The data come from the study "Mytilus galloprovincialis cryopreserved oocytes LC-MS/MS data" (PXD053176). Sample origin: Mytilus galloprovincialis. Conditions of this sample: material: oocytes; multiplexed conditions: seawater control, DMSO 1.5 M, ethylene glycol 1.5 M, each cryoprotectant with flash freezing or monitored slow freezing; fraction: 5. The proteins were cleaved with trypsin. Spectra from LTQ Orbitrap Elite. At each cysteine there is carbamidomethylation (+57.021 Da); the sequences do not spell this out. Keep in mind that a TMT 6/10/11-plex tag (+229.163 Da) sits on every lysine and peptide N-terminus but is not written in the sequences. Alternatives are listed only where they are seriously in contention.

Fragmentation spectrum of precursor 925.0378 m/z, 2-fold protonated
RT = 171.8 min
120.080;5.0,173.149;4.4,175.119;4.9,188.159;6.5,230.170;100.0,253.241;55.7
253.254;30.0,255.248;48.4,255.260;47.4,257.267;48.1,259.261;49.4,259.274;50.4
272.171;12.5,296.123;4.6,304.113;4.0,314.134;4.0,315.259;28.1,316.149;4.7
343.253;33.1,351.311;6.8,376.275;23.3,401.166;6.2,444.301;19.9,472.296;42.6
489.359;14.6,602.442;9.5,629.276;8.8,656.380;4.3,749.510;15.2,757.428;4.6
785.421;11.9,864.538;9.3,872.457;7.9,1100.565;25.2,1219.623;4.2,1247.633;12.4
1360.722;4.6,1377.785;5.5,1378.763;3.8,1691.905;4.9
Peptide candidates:
1. LEPSESIDFLLK: 99%
Calculated mass: 1848.0650 Da
Bonds covered: 10 of 11
Organism: Mytilus galloprovincialis
Stretches of unproven order: P3-S4
Fragment ions:
  120.080 imm(F)
  230.170 cleaved tag
  296.123 internal-EPS-H2O
  304.113 internal-SES
  314.134 internal-EPS
  315.259 a1
  316.149 internal-SID
  343.253 b1
  376.275 y1
  401.166 internal-PSES
  444.301 a2
  472.296 b2
  489.359 y2
  602.442 y3
  629.276 internal-PSESID
  656.380 b4
  749.510 y4
  757.428 a5
  785.421 b5
  864.538 y5
  872.457 b6
  1100.565 b8
  1247.633 b9
  1360.722 b10
  1377.785 y10